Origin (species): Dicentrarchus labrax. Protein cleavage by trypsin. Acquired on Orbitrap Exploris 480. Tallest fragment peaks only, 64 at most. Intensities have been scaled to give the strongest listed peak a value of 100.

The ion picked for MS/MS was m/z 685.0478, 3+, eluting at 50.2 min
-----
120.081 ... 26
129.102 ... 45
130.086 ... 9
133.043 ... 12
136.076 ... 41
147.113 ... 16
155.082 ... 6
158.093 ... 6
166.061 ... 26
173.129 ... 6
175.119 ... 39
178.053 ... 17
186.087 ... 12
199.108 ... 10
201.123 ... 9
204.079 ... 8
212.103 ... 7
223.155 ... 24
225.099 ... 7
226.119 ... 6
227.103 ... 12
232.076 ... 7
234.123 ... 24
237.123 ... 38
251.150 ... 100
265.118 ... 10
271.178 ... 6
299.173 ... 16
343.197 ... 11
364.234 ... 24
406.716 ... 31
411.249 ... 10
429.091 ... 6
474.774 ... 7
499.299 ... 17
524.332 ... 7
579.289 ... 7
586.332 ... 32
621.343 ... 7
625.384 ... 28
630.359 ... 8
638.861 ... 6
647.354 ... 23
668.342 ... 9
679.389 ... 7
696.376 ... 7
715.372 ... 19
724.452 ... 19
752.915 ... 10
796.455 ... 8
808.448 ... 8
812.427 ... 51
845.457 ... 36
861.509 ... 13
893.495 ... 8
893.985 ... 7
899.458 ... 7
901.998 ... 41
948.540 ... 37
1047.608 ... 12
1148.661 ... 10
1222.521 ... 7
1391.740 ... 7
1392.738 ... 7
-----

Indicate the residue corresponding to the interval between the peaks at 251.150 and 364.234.
The match is leucine or isoleucine (L/I): gap 113.084, residue mass 113.084.

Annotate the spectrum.
175.12 y1
411.25 y3
524.33 y4
625.38 y5
724.45 y6
861.51 y7
948.54 y8
474.77 y8++
1047.61 y9
1148.66 y10
638.86 y11++
1391.74 y12
696.38 y12++
752.92 y13++
845.46 y15++
902.00 y16++
647.35 y17+++
251.15 b2
364.23 b3
158.09 y1-NH3
893.50 y16-NH3++
223.16 a2
173.13 internal TV-CO
186.09 internal GQ
201.12 internal TV
225.10 internal SH
299.17 internal LGQ
1392.74 y12 iso1

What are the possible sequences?
#1 LHLGQLDQTVSHVTLHVR 99%